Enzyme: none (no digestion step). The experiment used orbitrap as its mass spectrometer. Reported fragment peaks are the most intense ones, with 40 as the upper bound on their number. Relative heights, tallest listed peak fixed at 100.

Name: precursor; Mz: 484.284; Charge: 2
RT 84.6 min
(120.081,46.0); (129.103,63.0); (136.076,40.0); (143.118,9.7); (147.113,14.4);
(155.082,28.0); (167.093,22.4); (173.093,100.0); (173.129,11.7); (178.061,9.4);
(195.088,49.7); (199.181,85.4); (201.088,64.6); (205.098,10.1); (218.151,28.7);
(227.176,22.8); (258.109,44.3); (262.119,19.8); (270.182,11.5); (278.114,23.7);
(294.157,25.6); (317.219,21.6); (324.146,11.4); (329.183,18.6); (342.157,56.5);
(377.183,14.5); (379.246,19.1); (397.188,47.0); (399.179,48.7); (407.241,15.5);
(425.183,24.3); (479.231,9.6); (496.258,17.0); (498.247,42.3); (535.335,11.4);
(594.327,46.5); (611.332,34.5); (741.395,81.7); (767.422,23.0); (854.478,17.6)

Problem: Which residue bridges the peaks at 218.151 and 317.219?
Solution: The residue matching the gap of 99.068 is valine (V), residue mass 99.068.

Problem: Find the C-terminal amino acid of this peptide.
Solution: Lysine, i.e. K.

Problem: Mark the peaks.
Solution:
| m/z | ion |
|---|---|
| 199.181 | a(2) |
| 741.395 | y(7) |
| 129.103 | y(1)-H2O |
| 594.327 | y(6) |
| 120.081 | imm. F |
| 136.076 | imm. Y |
| 218.151 | y(2) |
| 425.183 | int(FGGY) |
| 278.114 | int(GGY) |
| 227.176 | b(2) |
| 317.219 | y(3) |
| 262.119 | int(FGG) |
| 854.478 | y(8) |
| 377.183 | int(GGYV) |
| 147.113 | y(1) |

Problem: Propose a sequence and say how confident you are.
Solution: {"ILFGGYVAK": "very strong, 99%"}